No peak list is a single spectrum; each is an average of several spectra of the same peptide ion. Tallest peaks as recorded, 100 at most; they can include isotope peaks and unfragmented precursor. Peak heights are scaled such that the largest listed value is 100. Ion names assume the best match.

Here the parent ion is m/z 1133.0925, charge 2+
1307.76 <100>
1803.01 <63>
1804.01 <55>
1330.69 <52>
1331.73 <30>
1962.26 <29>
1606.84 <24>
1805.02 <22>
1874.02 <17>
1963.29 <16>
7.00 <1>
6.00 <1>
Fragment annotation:
1307.76 → b10
1330.69 → y14
1331.73 → y14 M+1
1606.84 → y16
1803.01 → y18
1804.01 → y18 M+1
1874.02 → y19
Best match: [+304.2054]-SAPVYITVGDGGNQEGLAGR
How sure: 90%
Mods: an iTRAQ 8-plex tag on the N-terminus; Chemical formula: C90[13C]7H157N28[15N]O33; Intensity explained: 84%; From protein: Bifunctional purple acid phosphatase 26 (PAP26, Q949Y3); Position in protein: 378-397

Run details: The sample derives from Arabidopsis thaliana. MS2 fragmentation method: CID. Low-resolution MS/MS; allow 0.5 m/z on fragment masses.